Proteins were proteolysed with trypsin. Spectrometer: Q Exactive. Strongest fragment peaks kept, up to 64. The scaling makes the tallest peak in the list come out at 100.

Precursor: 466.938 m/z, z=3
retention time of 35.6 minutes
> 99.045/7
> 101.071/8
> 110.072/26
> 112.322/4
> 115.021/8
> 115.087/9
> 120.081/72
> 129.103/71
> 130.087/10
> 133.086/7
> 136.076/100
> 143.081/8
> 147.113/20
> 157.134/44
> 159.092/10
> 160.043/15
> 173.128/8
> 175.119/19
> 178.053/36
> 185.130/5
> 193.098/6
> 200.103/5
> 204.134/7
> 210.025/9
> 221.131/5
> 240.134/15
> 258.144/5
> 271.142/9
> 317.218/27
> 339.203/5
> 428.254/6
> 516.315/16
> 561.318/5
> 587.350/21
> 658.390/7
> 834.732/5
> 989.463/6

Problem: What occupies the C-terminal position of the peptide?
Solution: Residue: lysine (K).

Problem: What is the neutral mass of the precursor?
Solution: By the relation M = (m/z − 1.00728) × 3, M is 1397.792 Da.

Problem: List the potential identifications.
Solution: ALEKVEAAAAQLGK, 99%

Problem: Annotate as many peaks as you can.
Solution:
y1-H2O: 129.103
a2: 157.134
y3: 317.218
y6: 587.350
y1: 147.113
y5: 516.315
y1-NH3: 130.087
int(AAQ): 271.142
imm Q: 101.071
y2: 204.134
y7: 658.390
y4-NH3: 428.254
b2: 185.130

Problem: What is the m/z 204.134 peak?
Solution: m/z 204.134 is due to y2, that is, the last 2 residues (GK), charge 1+.